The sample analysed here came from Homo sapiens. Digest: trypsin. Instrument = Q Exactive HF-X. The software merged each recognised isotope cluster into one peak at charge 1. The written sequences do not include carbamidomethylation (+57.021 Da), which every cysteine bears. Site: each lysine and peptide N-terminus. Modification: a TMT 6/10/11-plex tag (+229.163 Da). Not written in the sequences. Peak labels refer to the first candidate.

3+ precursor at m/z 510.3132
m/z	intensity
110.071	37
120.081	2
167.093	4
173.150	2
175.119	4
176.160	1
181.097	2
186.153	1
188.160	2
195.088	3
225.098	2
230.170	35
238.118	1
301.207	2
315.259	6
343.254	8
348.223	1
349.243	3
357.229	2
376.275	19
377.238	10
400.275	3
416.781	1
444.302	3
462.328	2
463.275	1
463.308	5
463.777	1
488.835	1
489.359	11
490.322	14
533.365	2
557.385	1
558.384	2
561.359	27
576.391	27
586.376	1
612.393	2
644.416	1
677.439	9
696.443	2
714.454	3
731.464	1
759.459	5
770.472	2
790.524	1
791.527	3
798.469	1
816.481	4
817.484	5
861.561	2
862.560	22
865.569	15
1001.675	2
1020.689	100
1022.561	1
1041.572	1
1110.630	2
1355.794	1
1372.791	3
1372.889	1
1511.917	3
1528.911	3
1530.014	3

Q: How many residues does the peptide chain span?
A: Peptide length = 10 residues.

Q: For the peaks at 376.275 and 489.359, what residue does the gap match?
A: It works out to 113.084, which fits leucine or isoleucine (L/I) (residue mass 113.084).

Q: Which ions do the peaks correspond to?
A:
376.275 y1
489.359 y2
576.391 y3
357.229 y4^2+
770.472 y5
377.238 b1
490.322 b2
561.359 b3
759.459 b5
816.481 b6
558.384 y3-H2O
348.223 y4-H2O^2+
798.469 b6-H2O
1022.561 b8-H2O
349.243 a1
462.328 a2
533.365 a3
731.464 a5
110.071 immonium H
120.081 immonium F
230.170 whole tag

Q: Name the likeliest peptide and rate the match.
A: FIAPTGHSLK
Reliability: confident

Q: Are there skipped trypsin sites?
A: Count: 0.

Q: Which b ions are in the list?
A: b1, b2, b3, b5 and b6.